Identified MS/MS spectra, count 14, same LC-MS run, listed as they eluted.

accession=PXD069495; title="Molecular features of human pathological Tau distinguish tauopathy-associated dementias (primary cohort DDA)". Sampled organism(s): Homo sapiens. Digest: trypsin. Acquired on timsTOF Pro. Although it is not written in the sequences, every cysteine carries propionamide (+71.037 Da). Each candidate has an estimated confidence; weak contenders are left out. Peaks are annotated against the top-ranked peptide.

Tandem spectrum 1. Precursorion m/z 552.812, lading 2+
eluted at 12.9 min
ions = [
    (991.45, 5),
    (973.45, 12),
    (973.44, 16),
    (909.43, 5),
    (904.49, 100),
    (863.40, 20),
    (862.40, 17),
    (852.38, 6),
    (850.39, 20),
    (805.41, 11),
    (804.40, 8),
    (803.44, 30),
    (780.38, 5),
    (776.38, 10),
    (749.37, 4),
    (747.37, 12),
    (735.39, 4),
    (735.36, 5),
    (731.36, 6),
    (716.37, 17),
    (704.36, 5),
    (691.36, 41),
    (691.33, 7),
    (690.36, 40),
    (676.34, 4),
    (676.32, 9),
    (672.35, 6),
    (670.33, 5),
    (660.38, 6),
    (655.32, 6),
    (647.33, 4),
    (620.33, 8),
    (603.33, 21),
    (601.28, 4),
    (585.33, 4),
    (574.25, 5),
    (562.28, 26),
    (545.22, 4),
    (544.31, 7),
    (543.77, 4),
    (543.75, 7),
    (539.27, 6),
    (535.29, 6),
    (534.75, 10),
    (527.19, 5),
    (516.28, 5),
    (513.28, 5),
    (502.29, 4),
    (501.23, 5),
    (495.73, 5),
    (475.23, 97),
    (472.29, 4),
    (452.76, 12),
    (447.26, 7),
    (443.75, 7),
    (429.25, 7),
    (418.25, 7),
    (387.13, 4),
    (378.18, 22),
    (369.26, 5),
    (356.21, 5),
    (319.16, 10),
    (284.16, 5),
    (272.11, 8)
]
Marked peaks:
PC internal 272.11
b3-18 284.16
y3 378.18
y8-18^2 443.75
y8^2 452.76
y4 475.23
b5 502.29
y5 603.33
y6-18 672.35
y6 690.36
y7 803.44
y8 904.49
Peptide: TVTISKPCGK [0.99]
PTMs: only the fixed ones
Bonds covered: 6 of 9

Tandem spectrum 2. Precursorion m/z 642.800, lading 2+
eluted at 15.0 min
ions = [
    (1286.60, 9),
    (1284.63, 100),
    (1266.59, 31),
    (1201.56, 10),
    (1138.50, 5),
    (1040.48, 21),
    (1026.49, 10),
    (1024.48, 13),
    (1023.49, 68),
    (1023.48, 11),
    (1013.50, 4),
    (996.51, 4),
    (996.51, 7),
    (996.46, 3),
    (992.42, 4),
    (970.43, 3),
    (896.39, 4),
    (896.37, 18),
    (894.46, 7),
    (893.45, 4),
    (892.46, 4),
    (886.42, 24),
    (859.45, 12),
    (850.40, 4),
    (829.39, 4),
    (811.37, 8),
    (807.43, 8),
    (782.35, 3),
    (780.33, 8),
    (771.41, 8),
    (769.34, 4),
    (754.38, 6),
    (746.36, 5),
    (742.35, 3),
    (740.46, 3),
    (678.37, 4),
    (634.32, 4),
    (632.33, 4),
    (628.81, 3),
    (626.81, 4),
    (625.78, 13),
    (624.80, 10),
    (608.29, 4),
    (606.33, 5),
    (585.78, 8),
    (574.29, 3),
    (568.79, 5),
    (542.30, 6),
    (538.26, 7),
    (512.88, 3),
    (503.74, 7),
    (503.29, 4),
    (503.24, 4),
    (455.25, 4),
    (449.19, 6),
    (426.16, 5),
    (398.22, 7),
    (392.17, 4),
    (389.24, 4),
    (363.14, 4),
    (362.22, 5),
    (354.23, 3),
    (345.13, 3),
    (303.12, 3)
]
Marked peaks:
y3 389.24
b3 426.16
y4 503.29
y9^2 585.78
y5 632.33
y6 746.36
y7 859.45
b7 896.37
b8-17 992.42
y8 996.51
b9 1138.50
Peptide: NCHLNENIEK [0.90]
PTMs: only the fixed ones
Bonds covered: 8 of 9

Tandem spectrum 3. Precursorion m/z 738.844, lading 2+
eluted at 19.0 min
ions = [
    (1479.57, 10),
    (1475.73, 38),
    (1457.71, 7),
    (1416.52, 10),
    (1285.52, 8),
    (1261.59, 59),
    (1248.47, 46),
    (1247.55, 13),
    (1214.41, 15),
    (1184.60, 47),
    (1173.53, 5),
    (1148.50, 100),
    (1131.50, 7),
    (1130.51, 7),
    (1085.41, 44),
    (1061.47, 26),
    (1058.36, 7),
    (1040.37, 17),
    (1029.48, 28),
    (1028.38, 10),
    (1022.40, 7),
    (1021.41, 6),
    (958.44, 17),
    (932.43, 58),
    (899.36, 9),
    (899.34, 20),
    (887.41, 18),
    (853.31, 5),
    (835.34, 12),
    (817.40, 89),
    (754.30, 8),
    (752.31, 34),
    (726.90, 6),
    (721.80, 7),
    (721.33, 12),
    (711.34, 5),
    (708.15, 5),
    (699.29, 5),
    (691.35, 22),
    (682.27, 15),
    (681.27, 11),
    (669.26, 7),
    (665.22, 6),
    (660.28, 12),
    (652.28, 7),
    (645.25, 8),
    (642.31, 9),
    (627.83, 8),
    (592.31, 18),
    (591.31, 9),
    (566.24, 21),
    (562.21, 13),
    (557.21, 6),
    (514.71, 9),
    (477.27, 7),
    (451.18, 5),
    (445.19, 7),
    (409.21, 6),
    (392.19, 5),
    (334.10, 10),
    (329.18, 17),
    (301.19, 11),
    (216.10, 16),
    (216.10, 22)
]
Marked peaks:
b2 216.10
a3 301.19
b3 329.18
y7^2 409.21
ISED internal 445.19
y4 477.27
y10-17^2 566.24
y5 591.31
b6 660.28
y7 817.40
y8 932.43
y9 1061.47
y10 1148.50
y11 1261.59
Peptide: SQISEDPENTQTK [0.99]
PTMs: none
Bonds covered: 7 of 12

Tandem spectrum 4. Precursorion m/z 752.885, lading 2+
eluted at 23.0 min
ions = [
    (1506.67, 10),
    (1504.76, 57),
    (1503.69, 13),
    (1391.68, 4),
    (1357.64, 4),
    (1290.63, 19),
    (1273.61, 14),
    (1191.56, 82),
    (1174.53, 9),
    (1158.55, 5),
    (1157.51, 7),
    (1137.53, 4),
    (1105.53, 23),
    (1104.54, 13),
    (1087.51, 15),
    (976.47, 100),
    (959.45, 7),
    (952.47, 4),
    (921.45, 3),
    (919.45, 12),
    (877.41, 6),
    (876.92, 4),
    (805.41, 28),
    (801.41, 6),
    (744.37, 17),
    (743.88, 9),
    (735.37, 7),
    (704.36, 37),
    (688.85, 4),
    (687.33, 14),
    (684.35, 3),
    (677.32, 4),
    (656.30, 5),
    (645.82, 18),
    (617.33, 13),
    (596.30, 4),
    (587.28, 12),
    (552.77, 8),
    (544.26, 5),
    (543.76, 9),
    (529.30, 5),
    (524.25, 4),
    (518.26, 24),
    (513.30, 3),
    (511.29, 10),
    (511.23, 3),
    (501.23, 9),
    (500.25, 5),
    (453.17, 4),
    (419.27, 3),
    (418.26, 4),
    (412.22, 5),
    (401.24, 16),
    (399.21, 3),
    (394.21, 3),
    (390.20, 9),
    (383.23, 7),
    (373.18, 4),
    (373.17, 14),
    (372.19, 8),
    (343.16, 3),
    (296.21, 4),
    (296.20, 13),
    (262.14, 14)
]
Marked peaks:
y2 262.14
b3-18 296.20
y3-18 372.19
y3-17 373.17
b4-18 383.23
y3 390.20
b4 401.24
y4-18 500.25
y4-17 501.23
b5-18 511.29
y4 518.26
b5 529.30
y10-18^2 543.76
y10-17^2 544.26
y10^2 552.77
y11-18^2 587.28
y5 617.33
y12^2 645.82
y6-17 687.33
y6 704.36
precursor-18^2 743.88
precursor-17^2 744.37
b8 801.41
y7 805.41
y8 919.45
y9-17 959.45
y9 976.47
y10-17 1087.51
y10 1104.54
y11-17 1174.53
y11 1191.56
y12-17 1273.61
y12 1290.63
y13 1391.68
precursor 1504.76
Peptide: LTVSQGNTSVQQDK [0.99]
PTMs: none
Bonds covered: 12 of 13

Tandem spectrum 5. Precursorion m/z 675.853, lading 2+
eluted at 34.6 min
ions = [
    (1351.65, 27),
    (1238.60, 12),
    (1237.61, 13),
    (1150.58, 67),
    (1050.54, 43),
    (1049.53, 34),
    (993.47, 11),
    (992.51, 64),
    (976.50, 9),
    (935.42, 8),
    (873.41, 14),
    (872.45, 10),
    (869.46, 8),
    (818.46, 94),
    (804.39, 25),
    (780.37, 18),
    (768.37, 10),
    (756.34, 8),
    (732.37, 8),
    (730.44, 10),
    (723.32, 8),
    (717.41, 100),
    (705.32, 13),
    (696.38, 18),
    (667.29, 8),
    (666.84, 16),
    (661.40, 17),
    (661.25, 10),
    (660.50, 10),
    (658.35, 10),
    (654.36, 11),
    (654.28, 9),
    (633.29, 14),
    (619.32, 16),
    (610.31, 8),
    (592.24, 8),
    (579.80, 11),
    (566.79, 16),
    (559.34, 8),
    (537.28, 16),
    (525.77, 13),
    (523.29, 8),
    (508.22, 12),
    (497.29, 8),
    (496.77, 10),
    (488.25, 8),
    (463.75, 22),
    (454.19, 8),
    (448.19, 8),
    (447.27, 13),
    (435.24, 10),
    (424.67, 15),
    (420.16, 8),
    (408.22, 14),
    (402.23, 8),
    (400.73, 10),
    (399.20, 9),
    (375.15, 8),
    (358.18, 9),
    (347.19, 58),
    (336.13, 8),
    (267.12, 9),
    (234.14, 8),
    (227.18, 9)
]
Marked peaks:
y3 347.19
y8-18^2 400.73
y5 559.34
y11-18^2 566.79
y12-18^2 610.31
y12^2 619.32
precursor-18^2 666.84
y7 717.41
y8 818.46
y9 992.51
y10 1049.53
y10 13C 1050.54
y11 1150.58
y12 1237.61
Peptide: LSTGCTGTLVAEK [0.99]
PTMs: only the fixed ones
Bonds covered: 8 of 12

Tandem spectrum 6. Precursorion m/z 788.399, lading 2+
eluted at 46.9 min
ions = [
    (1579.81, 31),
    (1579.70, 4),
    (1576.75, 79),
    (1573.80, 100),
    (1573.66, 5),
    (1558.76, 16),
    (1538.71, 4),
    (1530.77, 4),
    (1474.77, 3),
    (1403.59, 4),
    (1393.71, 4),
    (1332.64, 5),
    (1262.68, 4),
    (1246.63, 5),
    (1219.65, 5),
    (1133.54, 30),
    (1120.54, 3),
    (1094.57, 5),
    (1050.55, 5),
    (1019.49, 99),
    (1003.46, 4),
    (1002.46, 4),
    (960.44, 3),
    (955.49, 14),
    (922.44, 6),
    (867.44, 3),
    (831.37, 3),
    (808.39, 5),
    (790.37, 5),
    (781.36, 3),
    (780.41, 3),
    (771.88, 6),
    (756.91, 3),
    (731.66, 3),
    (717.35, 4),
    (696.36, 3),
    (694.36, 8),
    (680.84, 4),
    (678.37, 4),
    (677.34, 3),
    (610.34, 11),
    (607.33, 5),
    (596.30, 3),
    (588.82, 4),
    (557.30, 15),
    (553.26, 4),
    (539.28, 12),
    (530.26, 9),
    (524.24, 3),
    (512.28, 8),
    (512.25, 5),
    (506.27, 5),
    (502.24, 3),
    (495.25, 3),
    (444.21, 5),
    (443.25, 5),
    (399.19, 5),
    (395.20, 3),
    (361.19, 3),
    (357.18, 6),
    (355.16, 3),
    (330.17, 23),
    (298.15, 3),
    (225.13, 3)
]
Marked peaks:
b3 330.17
ELN internal 357.18
b4 443.25
y4 506.27
b5-18 539.28
b5 557.30
y5 607.33
y6-17 677.34
y6 694.36
y7 808.39
y8 922.44
y9-17 1002.46
y9-17 13C 1003.46
y9 1019.49
y10 1133.54
y11 1246.63
Peptide: SLELNPNNSTAM(ox)LR [0.99]
PTMs: oxidation on M12
Bonds covered: 8 of 13

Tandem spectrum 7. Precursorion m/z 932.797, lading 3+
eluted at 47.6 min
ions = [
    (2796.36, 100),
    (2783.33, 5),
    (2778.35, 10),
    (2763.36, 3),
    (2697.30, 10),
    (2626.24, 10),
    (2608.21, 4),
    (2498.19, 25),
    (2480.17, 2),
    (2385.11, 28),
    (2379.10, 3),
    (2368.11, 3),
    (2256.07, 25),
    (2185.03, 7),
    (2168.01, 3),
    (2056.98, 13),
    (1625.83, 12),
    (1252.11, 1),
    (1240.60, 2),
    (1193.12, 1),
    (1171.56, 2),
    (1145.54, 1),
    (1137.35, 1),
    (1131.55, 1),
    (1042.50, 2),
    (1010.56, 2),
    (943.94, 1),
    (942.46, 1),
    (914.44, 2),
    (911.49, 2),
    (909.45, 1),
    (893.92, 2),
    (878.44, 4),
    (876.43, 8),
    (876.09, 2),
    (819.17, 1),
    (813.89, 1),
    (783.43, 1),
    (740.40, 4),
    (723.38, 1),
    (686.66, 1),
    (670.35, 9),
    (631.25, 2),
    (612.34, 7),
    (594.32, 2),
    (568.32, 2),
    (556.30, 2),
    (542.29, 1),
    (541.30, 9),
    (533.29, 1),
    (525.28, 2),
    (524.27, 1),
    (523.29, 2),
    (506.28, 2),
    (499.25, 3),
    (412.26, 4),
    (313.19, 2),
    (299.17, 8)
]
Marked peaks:
b3 299.17
AQL internal 313.19
b4 412.26
b5-18 523.29
b5-17 524.27
y5 533.29
b5 541.30
y10^2 556.30
b6-18 594.32
b6 612.34
y6 670.35
b7-17 723.38
b7 740.40
y7 783.43
y22^3 876.09
b15^2 893.92
y8 911.49
b8 914.44
y9 1010.56
b9 1042.50
b10 1171.56
y21-18^2 1240.60
y14 1625.83
y17 2056.98
y18-17 2168.01
y18 2185.03
y19 2256.07
y20-17 2368.11
b20 2379.10
y20 2385.11
y21-18 2480.17
y21 2498.19
y22-18 2608.21
y22 2626.24
y23 2697.30
precursor 2796.36
Peptide: VAQLEAQCQEPCKDTVQIHDITGK [0.99]
PTMs: only the fixed ones
Bonds covered: 17 of 23

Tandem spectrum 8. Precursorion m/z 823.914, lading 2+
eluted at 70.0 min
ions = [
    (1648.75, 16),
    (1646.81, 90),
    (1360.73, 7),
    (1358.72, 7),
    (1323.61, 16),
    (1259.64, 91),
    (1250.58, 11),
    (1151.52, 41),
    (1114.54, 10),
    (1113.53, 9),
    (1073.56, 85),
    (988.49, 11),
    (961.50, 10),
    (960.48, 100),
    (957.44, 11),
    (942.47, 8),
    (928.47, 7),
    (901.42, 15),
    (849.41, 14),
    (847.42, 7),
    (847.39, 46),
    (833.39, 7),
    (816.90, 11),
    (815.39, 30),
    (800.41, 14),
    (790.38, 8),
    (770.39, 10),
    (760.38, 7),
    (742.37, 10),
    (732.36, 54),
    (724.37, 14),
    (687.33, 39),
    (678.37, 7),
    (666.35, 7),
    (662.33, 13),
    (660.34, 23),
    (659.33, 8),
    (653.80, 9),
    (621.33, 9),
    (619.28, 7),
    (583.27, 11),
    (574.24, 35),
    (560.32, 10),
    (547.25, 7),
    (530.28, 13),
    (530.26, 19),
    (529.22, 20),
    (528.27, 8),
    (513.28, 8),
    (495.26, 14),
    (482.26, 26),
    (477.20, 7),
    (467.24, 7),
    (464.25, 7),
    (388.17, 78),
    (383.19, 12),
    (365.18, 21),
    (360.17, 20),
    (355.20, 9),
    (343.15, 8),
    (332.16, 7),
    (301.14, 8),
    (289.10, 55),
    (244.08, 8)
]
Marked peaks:
b2 289.10
a3 360.17
b3 388.17
NVWI internal 513.28
y9-18^2 528.27
y4 560.32
b4 574.24
y10-18^2 621.33
a5 659.33
b5 687.33
y6 732.36
b6 800.41
precursor-17^2 815.39
y7 847.39
y8-18 942.47
y8 960.48
y9 1073.56
y10 1259.64
y11 1358.72
Peptide: CNVWILDGDLYHK [0.99]
PTMs: only the fixed ones
Bonds covered: 7 of 12

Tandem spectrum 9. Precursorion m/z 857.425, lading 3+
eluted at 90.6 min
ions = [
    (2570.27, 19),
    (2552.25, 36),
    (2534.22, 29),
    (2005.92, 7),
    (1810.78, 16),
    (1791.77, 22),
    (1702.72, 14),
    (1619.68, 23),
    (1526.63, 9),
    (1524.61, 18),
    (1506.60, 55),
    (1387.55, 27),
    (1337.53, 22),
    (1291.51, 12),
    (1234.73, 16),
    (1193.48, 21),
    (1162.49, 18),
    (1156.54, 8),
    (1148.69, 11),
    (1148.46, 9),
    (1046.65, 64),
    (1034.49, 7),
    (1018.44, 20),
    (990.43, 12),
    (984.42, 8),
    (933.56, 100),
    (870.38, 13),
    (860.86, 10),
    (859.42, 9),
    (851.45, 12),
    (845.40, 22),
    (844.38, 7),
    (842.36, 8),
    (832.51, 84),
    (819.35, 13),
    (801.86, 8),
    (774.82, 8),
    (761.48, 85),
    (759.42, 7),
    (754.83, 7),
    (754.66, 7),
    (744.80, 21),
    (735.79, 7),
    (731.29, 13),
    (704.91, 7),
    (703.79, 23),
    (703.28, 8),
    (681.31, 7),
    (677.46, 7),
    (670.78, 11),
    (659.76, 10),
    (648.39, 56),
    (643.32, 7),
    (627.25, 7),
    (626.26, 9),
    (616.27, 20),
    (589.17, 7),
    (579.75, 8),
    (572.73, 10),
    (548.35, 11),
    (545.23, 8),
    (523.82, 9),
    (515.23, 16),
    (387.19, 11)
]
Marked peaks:
b4 515.23
y10^2 523.82
b5 616.27
y6 648.39
b11-18^2 659.76
b12-18^2 703.28
y7 761.48
b14^2 819.35
y8 832.51
b7 844.38
b15-18^2 860.86
y9 933.56
b8 1018.44
y10 1046.65
y12 1234.73
b13-18 1506.60
b13 1524.61
b14-18 1619.68
b16-18 1791.77
b18-18 2005.92
Peptide: TFHETLDCCGSSTLTALTTSVLK [0.90]
PTMs: only the fixed ones
Bonds covered: 10 of 22

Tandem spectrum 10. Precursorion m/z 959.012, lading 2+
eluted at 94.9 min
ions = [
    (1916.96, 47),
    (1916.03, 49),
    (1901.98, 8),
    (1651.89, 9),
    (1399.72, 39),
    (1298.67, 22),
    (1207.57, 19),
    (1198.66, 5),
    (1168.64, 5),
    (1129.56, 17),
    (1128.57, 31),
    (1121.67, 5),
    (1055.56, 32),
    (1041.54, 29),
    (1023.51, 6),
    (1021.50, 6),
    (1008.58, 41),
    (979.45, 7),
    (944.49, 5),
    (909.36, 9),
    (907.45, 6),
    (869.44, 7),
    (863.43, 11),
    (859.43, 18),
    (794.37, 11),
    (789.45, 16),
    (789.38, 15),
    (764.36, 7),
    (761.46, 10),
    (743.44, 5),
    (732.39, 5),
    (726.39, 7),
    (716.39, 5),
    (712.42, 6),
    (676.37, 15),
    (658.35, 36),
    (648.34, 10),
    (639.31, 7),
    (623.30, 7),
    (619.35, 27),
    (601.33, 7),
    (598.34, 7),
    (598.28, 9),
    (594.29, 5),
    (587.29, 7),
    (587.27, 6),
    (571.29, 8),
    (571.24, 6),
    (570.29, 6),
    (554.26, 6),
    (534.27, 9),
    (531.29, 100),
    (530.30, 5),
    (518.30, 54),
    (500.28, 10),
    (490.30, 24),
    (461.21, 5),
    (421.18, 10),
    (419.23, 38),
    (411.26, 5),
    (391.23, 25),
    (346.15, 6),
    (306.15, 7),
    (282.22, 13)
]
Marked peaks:
b3 306.15
a4 391.23
PLVT internal 411.26
b4 419.23
a5 490.30
b5 518.30
y4 531.29
b6-18 601.33
b6 619.35
b7-18 658.35
b7 676.37
a8 761.46
b8 789.45
y8 944.49
y9 1041.54
y10 1128.57
y12 1298.67
y13 1399.72
Peptide: (pyro)-QPPLVTGISPNEGIPWTK [0.99]
PTMs: cyclisation to pyroglutamate on the N-terminus
Bonds covered: 9 of 17

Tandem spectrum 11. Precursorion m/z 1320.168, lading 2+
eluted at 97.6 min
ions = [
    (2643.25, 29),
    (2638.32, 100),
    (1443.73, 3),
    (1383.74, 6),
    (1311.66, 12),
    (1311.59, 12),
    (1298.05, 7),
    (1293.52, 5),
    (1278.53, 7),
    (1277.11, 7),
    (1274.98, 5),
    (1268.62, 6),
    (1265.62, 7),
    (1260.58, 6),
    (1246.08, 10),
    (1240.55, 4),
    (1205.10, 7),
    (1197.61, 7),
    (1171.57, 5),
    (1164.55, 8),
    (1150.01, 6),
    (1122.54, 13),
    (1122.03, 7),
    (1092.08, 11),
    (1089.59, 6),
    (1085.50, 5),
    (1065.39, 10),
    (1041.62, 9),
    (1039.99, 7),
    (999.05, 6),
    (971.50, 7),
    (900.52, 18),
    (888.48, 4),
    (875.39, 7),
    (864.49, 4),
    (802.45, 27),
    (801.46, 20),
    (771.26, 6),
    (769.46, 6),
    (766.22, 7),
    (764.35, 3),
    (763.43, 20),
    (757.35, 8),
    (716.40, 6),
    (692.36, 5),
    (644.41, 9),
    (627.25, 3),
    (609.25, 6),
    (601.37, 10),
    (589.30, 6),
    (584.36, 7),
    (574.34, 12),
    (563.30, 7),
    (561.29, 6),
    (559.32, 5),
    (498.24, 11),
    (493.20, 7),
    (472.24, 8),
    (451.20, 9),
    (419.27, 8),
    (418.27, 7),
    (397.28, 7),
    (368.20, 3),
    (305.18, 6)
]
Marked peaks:
y3 305.18
b4 397.28
b6 601.37
y7 763.43
b8 801.46
y8 864.49
b9 900.52
y20-17^2 1039.99
y21^2 1122.03
y21^2 13C 1122.54
y22^2 1171.57
y11 1197.61
precursor-17^2 1311.66
Peptide: ALIVFGAEVDTPNDFGETPTFLASK [0.90]
PTMs: none
Bonds covered: 9 of 24

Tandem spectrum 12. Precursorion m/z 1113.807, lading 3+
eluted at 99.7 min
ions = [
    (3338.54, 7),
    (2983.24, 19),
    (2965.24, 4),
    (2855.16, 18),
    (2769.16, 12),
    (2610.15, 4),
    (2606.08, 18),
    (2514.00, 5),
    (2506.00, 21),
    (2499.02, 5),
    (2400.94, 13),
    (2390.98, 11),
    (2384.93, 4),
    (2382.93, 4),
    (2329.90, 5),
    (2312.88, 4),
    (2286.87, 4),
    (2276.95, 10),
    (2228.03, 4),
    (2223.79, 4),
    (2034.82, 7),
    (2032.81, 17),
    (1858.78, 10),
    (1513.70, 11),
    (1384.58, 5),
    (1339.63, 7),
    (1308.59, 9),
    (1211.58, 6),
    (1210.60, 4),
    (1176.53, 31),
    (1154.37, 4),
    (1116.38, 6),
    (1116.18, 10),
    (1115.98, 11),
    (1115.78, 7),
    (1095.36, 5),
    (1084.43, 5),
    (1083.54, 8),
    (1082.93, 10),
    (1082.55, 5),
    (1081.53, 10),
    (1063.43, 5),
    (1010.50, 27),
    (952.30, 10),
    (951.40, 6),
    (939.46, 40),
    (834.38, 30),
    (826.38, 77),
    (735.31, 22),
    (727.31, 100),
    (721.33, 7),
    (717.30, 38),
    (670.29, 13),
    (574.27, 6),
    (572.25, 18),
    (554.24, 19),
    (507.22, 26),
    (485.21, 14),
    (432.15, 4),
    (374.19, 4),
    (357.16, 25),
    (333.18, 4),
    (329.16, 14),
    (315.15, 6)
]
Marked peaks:
WQ internal 315.15
a3 329.16
y3 333.18
b3 357.16
b4 485.21
y4 507.22
b5-18 554.24
b5 572.25
y5 670.29
b6-18 717.30
y6 727.31
b6 735.31
y7 826.38
b7 834.38
y8 939.46
y9 1010.50
b9 1063.43
y10 1081.53
b10 1176.53
y23^2 1384.58
y16 1858.78
y17 2032.81
y19 2276.95
b19-17 2312.88
b19 2329.90
b20-18 2382.93
y20 2390.98
b20 2400.94
y21 2506.00
b21 2514.00
y24 2855.16
y25-18 2965.24
y25 2983.24
Peptide: (ac)-AGWQSYVDNLMCDGCCQEAAIVGYCDAK [0.99]
PTMs: acetylation on the N-terminus
Bonds covered: 18 of 27

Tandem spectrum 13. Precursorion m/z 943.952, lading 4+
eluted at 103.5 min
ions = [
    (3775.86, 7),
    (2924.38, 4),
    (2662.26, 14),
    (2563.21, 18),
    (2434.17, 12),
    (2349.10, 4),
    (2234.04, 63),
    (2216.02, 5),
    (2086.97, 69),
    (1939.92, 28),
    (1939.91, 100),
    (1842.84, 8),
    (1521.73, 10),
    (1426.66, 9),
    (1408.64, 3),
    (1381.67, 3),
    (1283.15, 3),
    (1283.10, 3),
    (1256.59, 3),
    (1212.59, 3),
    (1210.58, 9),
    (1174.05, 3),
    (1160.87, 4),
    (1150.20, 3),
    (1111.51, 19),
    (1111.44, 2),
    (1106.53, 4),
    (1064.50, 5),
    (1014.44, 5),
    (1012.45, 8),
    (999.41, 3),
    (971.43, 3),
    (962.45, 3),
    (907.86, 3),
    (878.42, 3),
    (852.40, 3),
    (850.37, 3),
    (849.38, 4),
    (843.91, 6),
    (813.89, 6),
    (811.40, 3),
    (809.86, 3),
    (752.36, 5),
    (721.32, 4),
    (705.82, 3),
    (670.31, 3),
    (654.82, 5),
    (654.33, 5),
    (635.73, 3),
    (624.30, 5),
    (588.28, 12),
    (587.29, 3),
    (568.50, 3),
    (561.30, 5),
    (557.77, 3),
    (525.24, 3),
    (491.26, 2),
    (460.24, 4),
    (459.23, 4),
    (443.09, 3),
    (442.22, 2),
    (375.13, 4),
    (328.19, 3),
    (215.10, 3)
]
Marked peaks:
b2 215.10
b3 328.19
MQD internal 375.13
b4 459.23
DFYV internal 525.24
b5 587.29
y14^2 813.89
b7 849.38
y15^2 878.42
b8 1012.45
b9 1111.51
y20^2 1174.05
b10 1210.58
b12-18 1408.64
b12 1426.66
b13-18 1521.73
y16 1842.84
y17 1939.91
y18 2086.97
y19-18 2216.02
y19 2234.04
y21 2434.17
y22 2563.21
y23 2662.26
b26 2924.38
Peptide: DVLMQDFYVVESIFFPSEGSNLTPAHHFQDFR [0.99]
PTMs: none
Bonds covered: 17 of 31

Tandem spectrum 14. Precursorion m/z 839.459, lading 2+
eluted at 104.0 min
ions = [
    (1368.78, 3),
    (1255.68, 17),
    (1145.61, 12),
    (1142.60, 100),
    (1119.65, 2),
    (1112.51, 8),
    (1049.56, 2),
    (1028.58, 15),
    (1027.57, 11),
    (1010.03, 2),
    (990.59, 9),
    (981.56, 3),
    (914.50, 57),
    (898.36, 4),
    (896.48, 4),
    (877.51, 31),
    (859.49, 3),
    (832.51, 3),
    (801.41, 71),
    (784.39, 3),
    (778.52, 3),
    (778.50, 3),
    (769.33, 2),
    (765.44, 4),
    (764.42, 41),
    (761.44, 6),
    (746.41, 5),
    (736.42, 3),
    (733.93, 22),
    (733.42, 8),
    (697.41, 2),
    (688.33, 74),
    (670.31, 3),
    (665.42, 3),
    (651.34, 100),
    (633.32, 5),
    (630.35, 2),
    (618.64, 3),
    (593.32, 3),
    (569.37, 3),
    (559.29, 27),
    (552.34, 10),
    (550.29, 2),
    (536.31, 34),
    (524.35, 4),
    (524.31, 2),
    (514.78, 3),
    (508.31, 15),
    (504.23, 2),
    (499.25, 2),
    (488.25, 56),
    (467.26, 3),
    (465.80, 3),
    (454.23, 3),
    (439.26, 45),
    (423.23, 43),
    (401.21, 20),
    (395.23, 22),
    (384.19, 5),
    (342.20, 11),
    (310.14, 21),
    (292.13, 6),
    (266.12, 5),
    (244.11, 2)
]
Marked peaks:
b3-18 292.13
b3 310.14
LID internal 342.20
y3-17 384.19
a4 395.23
y3 401.21
b4 423.23
PLID internal 439.26
y4 488.25
a5 508.31
b5 536.31
PLIDL internal 552.34
y5 559.29
b6-18 633.32
b6 651.34
PLIDLL internal 665.42
y6-18 670.31
y6 688.33
y13^2 733.42
a7 736.42
b7-18 746.41
b7 764.42
y7-17 784.39
y7 801.41
b8-18 859.49
b8 877.51
y8-18 896.48
y8 914.50
b9 990.59
y9 1027.57
b10 1119.65
y10 1142.60
y11 1255.68
y12 1368.78
Peptide: (pyro)-QTPLIDLLLEASPER [0.99]
PTMs: cyclisation to pyroglutamate on the N-terminus
Bonds covered: 11 of 14